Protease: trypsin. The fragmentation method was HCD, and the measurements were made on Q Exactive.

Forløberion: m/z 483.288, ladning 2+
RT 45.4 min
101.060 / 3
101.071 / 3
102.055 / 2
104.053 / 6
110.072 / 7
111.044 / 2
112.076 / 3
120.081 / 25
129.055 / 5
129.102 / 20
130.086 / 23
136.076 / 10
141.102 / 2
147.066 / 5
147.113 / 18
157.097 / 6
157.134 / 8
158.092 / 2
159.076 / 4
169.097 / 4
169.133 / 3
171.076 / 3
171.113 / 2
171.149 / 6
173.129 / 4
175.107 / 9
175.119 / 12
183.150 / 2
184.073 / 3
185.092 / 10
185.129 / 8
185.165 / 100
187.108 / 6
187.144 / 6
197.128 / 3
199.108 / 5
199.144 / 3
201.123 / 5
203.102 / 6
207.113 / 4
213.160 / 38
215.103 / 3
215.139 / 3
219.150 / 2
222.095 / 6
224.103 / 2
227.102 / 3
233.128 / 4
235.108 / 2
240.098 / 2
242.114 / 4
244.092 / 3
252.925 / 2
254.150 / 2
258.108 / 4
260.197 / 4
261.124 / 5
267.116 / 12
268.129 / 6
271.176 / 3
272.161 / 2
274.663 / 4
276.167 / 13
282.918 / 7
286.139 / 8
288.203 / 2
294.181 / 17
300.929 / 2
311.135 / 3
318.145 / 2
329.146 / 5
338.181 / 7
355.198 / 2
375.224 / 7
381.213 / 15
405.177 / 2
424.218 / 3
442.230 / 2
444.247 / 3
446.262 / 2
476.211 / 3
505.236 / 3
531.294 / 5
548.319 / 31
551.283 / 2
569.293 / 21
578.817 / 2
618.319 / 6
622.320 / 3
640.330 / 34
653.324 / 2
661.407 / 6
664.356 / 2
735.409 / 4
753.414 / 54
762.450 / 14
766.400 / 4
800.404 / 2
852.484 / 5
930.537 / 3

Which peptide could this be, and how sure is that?
  LVIASTSFK: 99%

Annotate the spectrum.
120.081 (Imm-F); 129.102 (y1-H2O); 130.086 (y1-NH3); 147.113 (y1); 157.134 (internal IA-CO); 159.076 (internal AS); 185.129 (internal IA); 185.165 (a2); 207.113 (internal SF-CO); 213.160 (b2); 235.108 (internal SF); 254.150 (internal IAS-H2O); 272.161 (internal IAS); 294.181 (y2); 381.213 (y3); 551.283 (y5-H2O); 569.293 (y5); 622.320 (y6-H2O); 640.330 (y6); 735.409 (y7-H2O); 753.414 (y7); 852.484 (y8)

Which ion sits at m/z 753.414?
The ion y7 accounts for m/z 753.414: the last 7 residues (IASTSFK), charge 1+.

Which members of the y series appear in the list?
y1, y2, y3, y5, y6, y7 and y8.

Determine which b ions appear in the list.
b2.

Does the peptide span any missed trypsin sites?
None present.